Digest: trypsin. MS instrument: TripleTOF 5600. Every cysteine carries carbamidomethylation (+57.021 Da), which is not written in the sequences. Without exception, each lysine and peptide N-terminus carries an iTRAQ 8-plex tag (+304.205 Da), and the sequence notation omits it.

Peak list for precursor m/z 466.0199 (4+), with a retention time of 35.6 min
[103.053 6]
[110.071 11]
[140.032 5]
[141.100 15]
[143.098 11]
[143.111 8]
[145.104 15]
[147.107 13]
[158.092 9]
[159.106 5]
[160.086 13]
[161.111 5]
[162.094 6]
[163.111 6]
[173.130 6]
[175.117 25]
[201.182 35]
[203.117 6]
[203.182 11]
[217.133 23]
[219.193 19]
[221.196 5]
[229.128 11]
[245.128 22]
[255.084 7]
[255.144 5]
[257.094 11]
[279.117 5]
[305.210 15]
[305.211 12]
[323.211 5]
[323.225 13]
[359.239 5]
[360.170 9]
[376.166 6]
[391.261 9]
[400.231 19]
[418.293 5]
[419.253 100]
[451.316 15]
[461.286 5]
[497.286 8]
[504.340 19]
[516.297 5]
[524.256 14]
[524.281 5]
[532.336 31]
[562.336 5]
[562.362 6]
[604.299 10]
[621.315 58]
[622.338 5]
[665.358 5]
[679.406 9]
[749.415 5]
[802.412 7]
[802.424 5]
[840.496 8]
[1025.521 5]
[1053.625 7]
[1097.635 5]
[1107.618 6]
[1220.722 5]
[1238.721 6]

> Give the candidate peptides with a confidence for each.
NIFEKPFMAR
Confidence: 99%
Close rivals: none found

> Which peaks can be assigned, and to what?
y1-17 158.092; y1 175.117; int. PF-28 217.133; y2-17 229.128; int. PF 245.128; whole tag 305.211; y3-17 360.170; int. PFM 376.166; a1 391.261; b1 419.253; a2 504.340; y4 524.256; b2 532.336; y5 621.315; y8^2 665.358; b3 679.406; y6 1053.625